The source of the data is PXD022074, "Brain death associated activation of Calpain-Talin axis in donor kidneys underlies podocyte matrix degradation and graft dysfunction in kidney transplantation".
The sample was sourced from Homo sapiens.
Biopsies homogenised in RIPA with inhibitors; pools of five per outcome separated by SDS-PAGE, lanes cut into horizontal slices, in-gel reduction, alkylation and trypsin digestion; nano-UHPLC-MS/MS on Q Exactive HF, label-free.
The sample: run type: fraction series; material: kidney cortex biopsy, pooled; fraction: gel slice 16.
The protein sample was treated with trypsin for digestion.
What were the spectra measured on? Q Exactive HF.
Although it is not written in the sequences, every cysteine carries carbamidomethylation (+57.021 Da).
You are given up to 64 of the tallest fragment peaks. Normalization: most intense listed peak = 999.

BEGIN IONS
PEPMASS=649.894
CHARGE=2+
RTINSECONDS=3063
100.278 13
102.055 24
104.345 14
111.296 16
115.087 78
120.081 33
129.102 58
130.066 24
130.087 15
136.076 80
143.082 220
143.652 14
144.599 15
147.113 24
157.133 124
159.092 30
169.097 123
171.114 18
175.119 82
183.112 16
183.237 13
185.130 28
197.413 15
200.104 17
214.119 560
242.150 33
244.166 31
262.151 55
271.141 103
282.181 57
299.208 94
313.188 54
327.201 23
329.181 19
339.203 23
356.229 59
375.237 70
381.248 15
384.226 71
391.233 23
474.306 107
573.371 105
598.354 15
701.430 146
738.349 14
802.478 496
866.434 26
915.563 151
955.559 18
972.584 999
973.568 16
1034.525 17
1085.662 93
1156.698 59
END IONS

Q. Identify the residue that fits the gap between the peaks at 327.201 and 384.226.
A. Taking the difference yields 57.025, in agreement with glycine (G), residue mass 57.021.

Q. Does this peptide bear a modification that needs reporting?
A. No, none.

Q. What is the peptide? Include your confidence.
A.
1) AAAIGITQVVISR	0.99

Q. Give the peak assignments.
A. 175.12 y1 +R, 262.15 y2 +S, 375.24 y3 +I, 474.31 y4 +V, 573.37 y5 +V, 701.43 y6 +Q, 802.48 y7 +T, 915.56 y8 +I, 972.58 y9 +G, 1085.66 y10 +I, 1156.70 y11 +A, 143.08 b2 +AA, 214.12 b3 +A, 327.20 b4 +I, 384.23 b5 +G, 598.35 b7 +IT, 955.56 y9-NH3, 115.09 a2, 299.21 a4, 356.23 a5, 157.13 internal AI-CO, 171.11 internal IG, 185.13 internal AI, 242.15 internal AIG, 313.19 internal AAIG, 329.18 internal TQV